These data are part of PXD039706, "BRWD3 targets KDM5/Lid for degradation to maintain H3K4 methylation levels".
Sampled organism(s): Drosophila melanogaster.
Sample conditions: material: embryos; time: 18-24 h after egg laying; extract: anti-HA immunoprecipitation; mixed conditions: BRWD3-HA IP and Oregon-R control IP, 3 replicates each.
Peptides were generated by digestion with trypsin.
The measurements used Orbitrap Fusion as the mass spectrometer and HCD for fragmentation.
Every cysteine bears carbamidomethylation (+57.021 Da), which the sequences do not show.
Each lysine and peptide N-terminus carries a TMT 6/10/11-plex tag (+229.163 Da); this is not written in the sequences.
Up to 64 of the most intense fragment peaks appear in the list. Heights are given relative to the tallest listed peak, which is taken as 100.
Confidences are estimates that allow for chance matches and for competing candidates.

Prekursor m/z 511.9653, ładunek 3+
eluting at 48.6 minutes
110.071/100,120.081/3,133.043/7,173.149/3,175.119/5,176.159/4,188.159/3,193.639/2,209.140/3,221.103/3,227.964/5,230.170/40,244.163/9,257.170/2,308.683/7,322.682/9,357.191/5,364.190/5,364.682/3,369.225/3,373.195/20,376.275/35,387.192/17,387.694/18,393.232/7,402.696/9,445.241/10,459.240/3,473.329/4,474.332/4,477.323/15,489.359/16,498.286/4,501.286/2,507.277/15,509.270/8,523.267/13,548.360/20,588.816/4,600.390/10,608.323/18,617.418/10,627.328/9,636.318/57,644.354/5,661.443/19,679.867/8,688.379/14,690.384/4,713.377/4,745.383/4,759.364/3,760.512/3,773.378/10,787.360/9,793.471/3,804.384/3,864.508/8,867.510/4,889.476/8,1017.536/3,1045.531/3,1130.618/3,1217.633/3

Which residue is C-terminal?
Lysine, symbol K.

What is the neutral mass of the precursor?
Take the m/z, subtract 1.00728, multiply what remains by 3, and you get 1532.874 Da.

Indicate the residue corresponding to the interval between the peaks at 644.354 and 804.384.
The distance between the peaks is 160.030, which fits the residue mass of cysteine (C) with carbamidomethylation, 160.031.

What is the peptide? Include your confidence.
REECIQLK
Match confidence: very high

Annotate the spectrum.
mz,ion
230.17,cleaved tag
376.28,y1+
489.36,y2+
523.27,b6++
617.42,y3+
600.39,y3-NH3+
627.33,b3-NH3+
322.68,b3++
402.70,b4++
787.36,b4-NH3+
133.04,C(cam) immonium
644.35,b3+
498.29,b2-NH3+
1045.53,b6+
1017.54,a6+
459.24,b5++
804.38,b4+
193.64,b1++
501.29,y6-H2O++

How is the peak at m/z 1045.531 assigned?
At m/z 1045.531: b6+, corresponding to the first 6 residues (REECIQ), charge 1+.

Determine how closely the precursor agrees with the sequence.
Against the calculated m/z of 511.9656, the error is -0.6 ppm.

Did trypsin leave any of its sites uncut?
Missed sites: 1, after R1.